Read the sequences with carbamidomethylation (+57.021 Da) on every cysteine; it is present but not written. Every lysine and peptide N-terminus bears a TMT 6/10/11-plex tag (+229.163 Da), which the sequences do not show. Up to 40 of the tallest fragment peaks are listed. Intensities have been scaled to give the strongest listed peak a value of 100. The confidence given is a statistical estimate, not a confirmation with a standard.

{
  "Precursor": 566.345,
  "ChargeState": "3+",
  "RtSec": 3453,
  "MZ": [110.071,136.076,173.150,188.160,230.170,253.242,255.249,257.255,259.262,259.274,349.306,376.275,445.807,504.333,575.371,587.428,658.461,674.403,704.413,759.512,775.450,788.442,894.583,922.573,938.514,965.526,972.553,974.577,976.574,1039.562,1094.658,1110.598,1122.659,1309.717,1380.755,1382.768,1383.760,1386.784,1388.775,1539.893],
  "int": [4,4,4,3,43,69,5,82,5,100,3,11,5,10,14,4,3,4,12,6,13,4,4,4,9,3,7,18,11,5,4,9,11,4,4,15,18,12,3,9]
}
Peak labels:
376.28,y1
504.33,y2
575.37,y3
704.41,y4
775.45,y5
938.51,y6
1039.56,y7
1110.60,y8
587.43,b1
658.46,b2
759.51,b3
922.57,b4
1122.66,b6
894.58,a4
1094.66,a6
136.08,imm Y
230.17,intact tag
Possible sequences:
  KATYAEAQK [almost certain, 99%]
Chemical formula: C68[13C]12H132N15[15N]3O21
Explained intensity: 30%
Cleavages seen: 8 of 8
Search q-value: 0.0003
Neutral mass: 1696.013 Da

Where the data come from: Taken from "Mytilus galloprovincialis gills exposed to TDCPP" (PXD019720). Species of origin: Mytilus galloprovincialis. Sample details: run type: fraction series; material: gills; mixed conditions: control, solvent control (acetone) and TDCPP 10 µg/L at 7 and 28 days; extract: high pH reversed-phase peptide fraction; fraction: fraction 6. The enzyme used for digestion was trypsin. Tandem mass spectra were obtained on LTQ Orbitrap Elite.